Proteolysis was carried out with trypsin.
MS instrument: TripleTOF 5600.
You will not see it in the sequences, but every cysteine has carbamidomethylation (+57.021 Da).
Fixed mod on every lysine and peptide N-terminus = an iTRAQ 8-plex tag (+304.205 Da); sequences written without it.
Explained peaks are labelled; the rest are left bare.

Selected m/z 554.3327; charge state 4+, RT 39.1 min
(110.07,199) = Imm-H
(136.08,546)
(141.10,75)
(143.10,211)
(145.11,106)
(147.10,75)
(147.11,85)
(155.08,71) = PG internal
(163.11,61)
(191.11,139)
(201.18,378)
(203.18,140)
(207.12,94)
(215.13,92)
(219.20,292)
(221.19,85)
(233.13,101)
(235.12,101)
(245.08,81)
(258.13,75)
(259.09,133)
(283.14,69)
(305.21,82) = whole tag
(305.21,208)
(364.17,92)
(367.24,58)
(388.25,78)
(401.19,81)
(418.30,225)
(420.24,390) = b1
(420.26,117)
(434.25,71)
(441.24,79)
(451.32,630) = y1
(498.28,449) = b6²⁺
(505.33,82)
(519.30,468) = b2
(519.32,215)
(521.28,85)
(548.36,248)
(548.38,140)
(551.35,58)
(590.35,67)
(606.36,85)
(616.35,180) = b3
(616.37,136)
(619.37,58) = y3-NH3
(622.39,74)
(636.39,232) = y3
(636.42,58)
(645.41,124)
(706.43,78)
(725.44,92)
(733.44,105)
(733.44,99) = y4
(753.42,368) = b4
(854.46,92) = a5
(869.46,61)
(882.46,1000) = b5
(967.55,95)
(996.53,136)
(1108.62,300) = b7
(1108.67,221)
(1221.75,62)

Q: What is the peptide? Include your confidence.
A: DVPHEILLIFPGQK - near certain, 99%